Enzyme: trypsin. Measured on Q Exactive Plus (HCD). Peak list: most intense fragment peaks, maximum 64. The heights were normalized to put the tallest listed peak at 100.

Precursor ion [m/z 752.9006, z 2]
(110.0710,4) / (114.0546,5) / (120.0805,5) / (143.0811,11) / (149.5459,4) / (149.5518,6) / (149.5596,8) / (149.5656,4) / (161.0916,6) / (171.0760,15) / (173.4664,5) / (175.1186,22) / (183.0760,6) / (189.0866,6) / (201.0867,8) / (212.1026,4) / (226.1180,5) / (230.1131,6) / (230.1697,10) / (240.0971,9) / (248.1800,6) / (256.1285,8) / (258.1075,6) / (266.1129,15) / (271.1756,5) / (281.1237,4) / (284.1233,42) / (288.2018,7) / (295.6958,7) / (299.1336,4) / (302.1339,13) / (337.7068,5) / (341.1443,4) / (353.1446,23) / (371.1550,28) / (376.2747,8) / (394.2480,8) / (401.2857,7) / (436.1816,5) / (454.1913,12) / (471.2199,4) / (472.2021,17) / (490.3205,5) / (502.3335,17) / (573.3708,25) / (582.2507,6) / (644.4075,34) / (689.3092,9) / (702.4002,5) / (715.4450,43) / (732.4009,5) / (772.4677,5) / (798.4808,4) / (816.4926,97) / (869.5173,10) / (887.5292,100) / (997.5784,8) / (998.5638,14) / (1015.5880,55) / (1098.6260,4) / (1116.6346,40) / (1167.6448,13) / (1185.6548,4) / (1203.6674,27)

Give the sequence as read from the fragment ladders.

Neutral precursor mass: 1503.787 Da, from m/z 752.9006 at charge 2+.

y ladder, read from the C-terminal end, beginning with water plus a proton (19.018):
y1 175.1186: +156.1008 = R
y2 288.2018: +113.0832 = L/I
y3 401.2857: +113.0839 = L/I
y4 502.3335: +101.0478 = T
y5 573.3708: +71.0373 = A
y6 644.4075: +71.0367 = A
y7 715.4450: +71.0375 = A
y8 816.4926: +101.0476 = T
y9 887.5292: +71.0366 = A
y10 1015.5880: +128.0588 = Q
y11 1116.6346: +101.0466 = T
y12 1203.6674: +87.0328 = S
Delta mass, final y ion to intact peptide (MH+): 301.13 = an unresolved gap

b-ion series, N-terminus onward, starting at 1.007 (a proton):
b1 114.0546: +113.0473 = A with the terminal +42.01
b2 201.0867: +87.0321 = S
b3 302.1339: +101.0472 = T
b? 689.3092: +387.1753 = an unresolved gap

Spectrum assigned to (+42.01)-ASTSTQATAAATLLR (calc. 1503.789 Da). The mass differences alone cannot distinguish L from I.

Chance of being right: 0.99
Peak annotations: y(9) at 887.53; y(8) at 816.49; y(10) at 1015.59; y(7) at 715.45; b(3)-H2O at 284.12; y(11) at 1116.63; y(6) at 644.41; b(4)-H2O at 371.16; y(12) at 1203.67; y(5) at 573.37; y(1) at 175.12; b(5)-H2O at 472.20; y(4) at 502.33; internal-ST-H2O at 171.08; y(10)-NH3 at 998.56; b(3) at 302.13; internal-AA at 143.08; y(9)-H2O at 869.52; b(7) at 689.31; y(10)-H2O at 997.58; b(2) at 201.09; y(3) at 401.29; y(2) at 288.20; b(2)-H2O at 183.08; internal-ST at 189.09; internal-TQ at 230.11; internal-ST-CO at 161.09; b(1) at 114.05; y(2)-NH3 at 271.18; y(12)-H2O at 1185.65; y(8)-H2O at 798.48; internal-TQ-H2O at 212.10; y(11)-H2O at 1098.63